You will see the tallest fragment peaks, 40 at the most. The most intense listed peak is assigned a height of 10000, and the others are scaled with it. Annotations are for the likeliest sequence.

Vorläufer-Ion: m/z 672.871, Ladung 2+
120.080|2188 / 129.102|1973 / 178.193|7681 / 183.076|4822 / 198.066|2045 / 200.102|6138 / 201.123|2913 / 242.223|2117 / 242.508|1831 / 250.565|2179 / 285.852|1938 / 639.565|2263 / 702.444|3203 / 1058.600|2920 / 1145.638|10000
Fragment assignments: 1145.638 [y10]; 200.102 [b2]; 183.076 [b2-NH3]; 702.444 [y6]; 1058.600 [y9]; 201.123 [internal-LS]; 129.102 [y1-H2O]
Plausible peptides:
1) AQSENLELLSLK, very likely, 90%
Modifications: none | Chemical formula: C58H101N15O21 | Calculated monoisotopic mass: 1343.7296 Da | Share of listed intensity explained: 59% | Protein's organism: Homo sapiens | Observed mass: 1343.727 Da

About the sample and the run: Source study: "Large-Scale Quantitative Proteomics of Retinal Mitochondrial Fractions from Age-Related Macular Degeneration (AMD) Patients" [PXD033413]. Sampled organism(s): Homo sapiens. Sample details: material: retinal pigment epithelium, organelle-enriched fraction; clinical group: early AMD (Minnesota Grading System stage 2). The enzyme used for digestion was trypsin. Instrument | Orbitrap Fusion Lumos.